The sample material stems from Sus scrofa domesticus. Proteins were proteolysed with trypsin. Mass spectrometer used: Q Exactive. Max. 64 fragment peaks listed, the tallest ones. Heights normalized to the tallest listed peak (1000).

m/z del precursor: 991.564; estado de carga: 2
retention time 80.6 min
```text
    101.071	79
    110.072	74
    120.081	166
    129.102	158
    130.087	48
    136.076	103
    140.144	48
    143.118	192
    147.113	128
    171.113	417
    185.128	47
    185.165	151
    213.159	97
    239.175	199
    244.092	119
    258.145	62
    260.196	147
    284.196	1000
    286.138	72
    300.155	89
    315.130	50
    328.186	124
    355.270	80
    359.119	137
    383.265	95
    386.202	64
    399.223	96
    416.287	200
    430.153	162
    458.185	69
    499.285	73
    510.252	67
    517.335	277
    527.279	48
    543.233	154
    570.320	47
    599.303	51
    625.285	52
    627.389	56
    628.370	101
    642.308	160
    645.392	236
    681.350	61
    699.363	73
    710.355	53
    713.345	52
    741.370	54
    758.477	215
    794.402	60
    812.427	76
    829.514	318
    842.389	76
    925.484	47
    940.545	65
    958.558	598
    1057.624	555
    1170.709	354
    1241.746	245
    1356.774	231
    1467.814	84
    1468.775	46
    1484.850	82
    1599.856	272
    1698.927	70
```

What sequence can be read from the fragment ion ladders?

Precursor (2+) at m/z 991.564: neutral mass 1981.113 Da.

y series (read from the C-terminus; start 19.018, water plus a proton):
y1 147.113: +128.095 = K
y2 260.196: +113.083 = L/I
y? 416.287: +156.091 = perhaps R, or G + V (order unknown)
y? 517.335: +101.048 = T
y? 645.392: +128.057 = Q
y? 758.477: +113.085 = L/I
y? 829.514: +71.037 = A
y? 958.558: +129.044 = E
y? 1057.624: +99.066 = V
y? 1170.709: +113.085 = L/I
y? 1241.746: +71.037 = A
y? 1356.774: +115.028 = D
y? 1599.856: +243.082 = perhaps D + Q, or E + N, or G + W (order unknown)
y? 1698.927: +99.071 = V
MH+ - last y ion: 283.19 = an unresolved gap

Here is the b series, read from the N-terminus and starting from a proton (1.007):
b2 171.113: +170.106 = perhaps A + V, or G + L/I (order unknown)
b3 284.196: +113.083 = L/I
b4 383.265: +99.069 = V
b? 741.370: +358.105 = an unresolved gap

Combined: <170.106>LV<243.082>DALVEALQT<156.091>LK. These steps give only the mass of each gap. L is written for L/I.

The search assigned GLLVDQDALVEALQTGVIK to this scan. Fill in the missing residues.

GL accounts for the 170.106 gap (calc. 170.106).
DQ accounts for the 243.082 gap (calc. 243.086).
GV accounts for the 156.091 gap (calc. 156.090).
Whole peptide: calculated 1981.110 Da, measured 1981.113.

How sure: 0.99
Ion assignments: y1 147.113; y2 260.196; y4 416.287; y5 517.335; y6 645.392; y7 758.477; y8 829.514; y9 958.558; y10 1057.624; y11 1170.709; y12 1241.746; y13 1356.774; y15 1599.856; y16 1698.927; b2 171.113; b3 284.196; b4 383.265; b7 741.370; y1-H2O 129.102; y1-NH3 130.087; y6-H2O 627.389; y6-NH3 628.370; y9-H2O 940.545; y14-NH3 1467.814; b8-H2O 794.402; a2 143.118; a4 355.270; int(AL) 185.128; int(LV-CO) 185.165; int(LV) 213.159; int(DQ) 244.092; int(TGV) 258.145; int(DAL) 300.155; int(QDA) 315.130; int(LVD) 328.186; int(DQD) 359.119; int(QTGV) 386.202; int(DALV) 399.223; int(VDQD) 458.185; immonium Q 101.071